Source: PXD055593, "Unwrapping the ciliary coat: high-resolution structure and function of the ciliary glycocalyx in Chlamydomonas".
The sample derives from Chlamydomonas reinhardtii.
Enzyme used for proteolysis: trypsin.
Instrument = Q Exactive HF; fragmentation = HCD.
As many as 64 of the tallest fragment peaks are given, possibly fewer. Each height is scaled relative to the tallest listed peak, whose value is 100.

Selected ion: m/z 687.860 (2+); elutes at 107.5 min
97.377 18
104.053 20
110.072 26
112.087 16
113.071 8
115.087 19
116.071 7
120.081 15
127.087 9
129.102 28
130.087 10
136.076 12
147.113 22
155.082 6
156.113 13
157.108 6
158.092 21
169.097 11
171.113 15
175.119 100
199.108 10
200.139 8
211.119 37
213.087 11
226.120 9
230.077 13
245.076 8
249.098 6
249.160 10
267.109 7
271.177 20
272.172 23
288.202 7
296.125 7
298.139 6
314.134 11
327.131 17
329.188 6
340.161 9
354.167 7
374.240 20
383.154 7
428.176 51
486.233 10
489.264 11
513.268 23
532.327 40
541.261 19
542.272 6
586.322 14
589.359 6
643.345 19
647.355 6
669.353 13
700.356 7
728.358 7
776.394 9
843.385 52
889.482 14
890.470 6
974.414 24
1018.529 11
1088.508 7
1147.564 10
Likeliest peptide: AREELEDMILR - 99%
Modifications: none
Elemental formula: C57H99N17O20S
Calculated mass: 1373.6973 Da
Explained intensity: 43%
Cleavages seen: 9 of 10
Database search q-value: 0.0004
Measured neutral mass: 1373.705 Da
Annotation: 175.12 (y1), 843.39 (b7), 532.33 (y4), 211.12 (b2-NH3), 974.41 (b8), 158.09 (y1-NH3), 271.18 (y2-NH3), 104.05 (immonium M), 112.09 (immonium R-NH3), 889.48 (y7), 1018.53 (y8), 486.23 (b4), 1147.56 (y9), 340.16 (b3-NH3), 776.39 (y6), 245.08 (int ED), 288.20 (y2), 728.36 (b6), 647.36 (y5), 157.11 (y1-H2O)